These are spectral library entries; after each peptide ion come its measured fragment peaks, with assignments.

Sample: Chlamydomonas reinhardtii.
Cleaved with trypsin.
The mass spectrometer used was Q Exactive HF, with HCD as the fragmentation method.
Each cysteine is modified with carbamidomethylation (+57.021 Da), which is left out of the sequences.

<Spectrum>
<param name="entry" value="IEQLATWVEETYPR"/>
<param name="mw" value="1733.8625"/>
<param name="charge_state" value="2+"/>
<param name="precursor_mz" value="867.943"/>
<mz_values>1413.760 1316.712 1251.600 1180.562 1079.520 850.410 779.371 707.383 665.330 615.370 371.194 353.183 272.171 258.109 255.143 254.151 243.135 242.151 240.098 233.129 229.094 226.155 215.139 212.103 211.144 201.123 199.108 195.112 175.120 171.113 169.133 159.092 158.092 155.081 143.118 136.076 129.102 129.066 126.055 120.081</mz_values>
<intensity_values>20 40 27 28 31 22 18 72 20 19 32 20 48 20 24 30 21 21 31 21 19 18 27 27 23 17 18 20 100 32 19 27 31 28 22 54 82 21 25 62</intensity_values>
<ion>"" "" "y10+" "y9+" "y8+" "" "" "" "y5+" "" "b3+" "b3-H2O+" "y2+" "" "y2-NH3+" "" "b2+" "" "" "" "" "" "a2+" "" "" "" "" "" "y1+" "" "" "immonium W" "y1-NH3+" "" "" "immonium Y" "" "" "" ""</ion>
</Spectrum>
Chance of being right: 99%